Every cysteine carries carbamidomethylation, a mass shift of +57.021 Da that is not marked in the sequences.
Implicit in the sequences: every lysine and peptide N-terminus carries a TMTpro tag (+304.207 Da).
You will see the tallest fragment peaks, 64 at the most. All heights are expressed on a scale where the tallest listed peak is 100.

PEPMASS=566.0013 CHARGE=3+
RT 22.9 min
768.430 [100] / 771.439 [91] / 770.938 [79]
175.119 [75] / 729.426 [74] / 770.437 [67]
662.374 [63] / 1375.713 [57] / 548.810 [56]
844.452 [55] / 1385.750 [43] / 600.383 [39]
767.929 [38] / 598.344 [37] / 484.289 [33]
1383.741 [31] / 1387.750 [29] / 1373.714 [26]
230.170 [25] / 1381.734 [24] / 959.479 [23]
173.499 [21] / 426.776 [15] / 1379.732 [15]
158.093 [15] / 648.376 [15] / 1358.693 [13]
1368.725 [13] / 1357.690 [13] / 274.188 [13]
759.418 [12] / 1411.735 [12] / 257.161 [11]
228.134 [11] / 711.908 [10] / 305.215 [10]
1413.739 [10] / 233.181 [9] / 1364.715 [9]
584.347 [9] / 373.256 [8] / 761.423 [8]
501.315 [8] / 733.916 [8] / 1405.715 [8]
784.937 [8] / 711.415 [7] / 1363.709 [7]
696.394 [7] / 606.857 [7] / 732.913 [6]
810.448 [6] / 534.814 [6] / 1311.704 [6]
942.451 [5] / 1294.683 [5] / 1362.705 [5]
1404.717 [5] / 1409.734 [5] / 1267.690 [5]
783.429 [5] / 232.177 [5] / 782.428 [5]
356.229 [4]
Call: KDDEVQVVR
Assignment confidence: very strong
Modifications: only the fixed ones | Monoisotopic mass: 1694.9812 Da | Error: +0.5 ppm | Share of listed intensity explained: 39% | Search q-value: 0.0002 | Residues the ladder does not order: none
What each peak is: 175.119 = y1; 729.426 = y6; 662.374 = b6(2+); 548.810 = b4(2+); 844.452 = y7; 600.383 = y5; 598.344 = b5(2+); 484.289 = b3(2+); 959.479 = y8; 426.776 = b2(2+); 158.093 = y1-NH3; 274.188 = y2; 257.161 = y2-NH3; 711.908 = b7(2+); 305.215 = intact tag; 373.256 = y3; 501.315 = y4; 711.415 = y6-H2O; 942.451 = y8-NH3; 356.229 = y3-NH3

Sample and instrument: Biological source: Rattus norvegicus. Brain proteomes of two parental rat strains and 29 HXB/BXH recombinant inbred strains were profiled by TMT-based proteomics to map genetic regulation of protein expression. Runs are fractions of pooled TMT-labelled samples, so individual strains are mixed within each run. Experimental condition: material: whole brain. The enzyme used for digestion was trypsin. Which instrument and fragmentation? Orbitrap Fusion and HCD.